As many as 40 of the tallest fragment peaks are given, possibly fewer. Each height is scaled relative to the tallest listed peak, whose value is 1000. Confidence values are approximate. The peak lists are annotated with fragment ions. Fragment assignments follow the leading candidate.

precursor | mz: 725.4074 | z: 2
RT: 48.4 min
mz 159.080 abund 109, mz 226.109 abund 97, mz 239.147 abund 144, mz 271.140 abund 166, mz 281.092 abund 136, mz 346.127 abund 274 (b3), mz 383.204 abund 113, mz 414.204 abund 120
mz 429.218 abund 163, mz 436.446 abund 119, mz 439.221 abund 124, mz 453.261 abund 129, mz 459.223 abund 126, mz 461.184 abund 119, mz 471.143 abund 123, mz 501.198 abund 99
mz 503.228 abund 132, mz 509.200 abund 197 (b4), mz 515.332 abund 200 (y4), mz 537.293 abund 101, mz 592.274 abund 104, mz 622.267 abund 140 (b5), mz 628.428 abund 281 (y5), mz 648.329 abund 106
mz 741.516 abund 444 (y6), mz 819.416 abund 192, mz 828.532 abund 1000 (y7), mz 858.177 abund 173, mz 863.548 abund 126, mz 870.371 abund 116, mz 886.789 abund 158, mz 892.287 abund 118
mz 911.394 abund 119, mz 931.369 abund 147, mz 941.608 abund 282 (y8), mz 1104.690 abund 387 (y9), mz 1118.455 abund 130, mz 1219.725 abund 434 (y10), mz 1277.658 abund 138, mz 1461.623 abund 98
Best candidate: TEDYLSLILNRL
Posterior probability: 0.99
Runners-up: none in contention
PTMs: none
Calculated monoisotopic mass: 1448.7875 Da
Mass error: +8.8 ppm
Intensity explained: 49%
Taxon: Bos taurus
Measured neutral mass: 1448.800 Da

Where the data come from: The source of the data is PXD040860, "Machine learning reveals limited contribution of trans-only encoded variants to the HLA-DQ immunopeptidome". The sample material stems from Homo sapiens. Sample details: run type: fraction series; strain: IHW09093; material: HLA-homozygous B lymphoblastoid cells; medium: RPMI with 15% fetal bovine serum and sodium pyruvate; extract: HLA-DQ-bound peptides (SPVL3 antibody affinity eluate); fraction: RP-HPLC fraction 28. Data were acquired on peptides that had not been treated with a protease. MS instrument: TripleTOF 5600.